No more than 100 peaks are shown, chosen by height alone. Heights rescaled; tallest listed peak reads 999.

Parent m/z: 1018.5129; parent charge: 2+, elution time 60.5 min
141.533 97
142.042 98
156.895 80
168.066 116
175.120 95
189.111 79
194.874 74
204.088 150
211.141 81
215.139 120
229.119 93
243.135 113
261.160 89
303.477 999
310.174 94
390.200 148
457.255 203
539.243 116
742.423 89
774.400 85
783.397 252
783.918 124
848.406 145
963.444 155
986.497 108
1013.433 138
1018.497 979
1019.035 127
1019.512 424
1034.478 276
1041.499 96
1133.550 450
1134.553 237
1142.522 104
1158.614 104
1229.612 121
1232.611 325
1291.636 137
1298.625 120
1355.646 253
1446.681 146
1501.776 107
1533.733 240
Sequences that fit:
1. LFEISDVVVADESTEVGAR, probability 99%
Modifications: none
Monoisotopic mass: 2035.0110 Da
Precursor mass error: +0.1 ppm
Explained intensity: 28%
Bond coverage: 10 of 18
From protein: Phenylalanine--tRNA ligase beta subunit (beta-PheRS, Q9VCA5)
Residues: 472-490
Species: Drosophila melanogaster
Measured neutral mass: 2035.011 Da
Peak assignments: 1133.550 -> y11+, 1232.611 -> y12+, 1034.478 -> y10+, 1533.733 -> y15+, 1134.553 -> y11+ iso1, 963.444 -> y9+, 390.200 -> b3+, 1446.681 -> y14+, 848.406 -> y8+, 175.120 -> y1+, 261.160 -> b2+

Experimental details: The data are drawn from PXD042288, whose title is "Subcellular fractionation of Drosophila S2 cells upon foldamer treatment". Species sampled: Drosophila melanogaster. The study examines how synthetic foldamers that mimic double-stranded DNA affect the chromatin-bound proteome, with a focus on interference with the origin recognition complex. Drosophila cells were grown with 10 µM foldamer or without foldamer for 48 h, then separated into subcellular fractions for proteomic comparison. Sample conditions: material: cultured cells; medium: Schneider's Drosophila medium; time: 48 h. enzyme=trypsin. Instrument used: Q Exactive HF. Fragmentation used: HCD.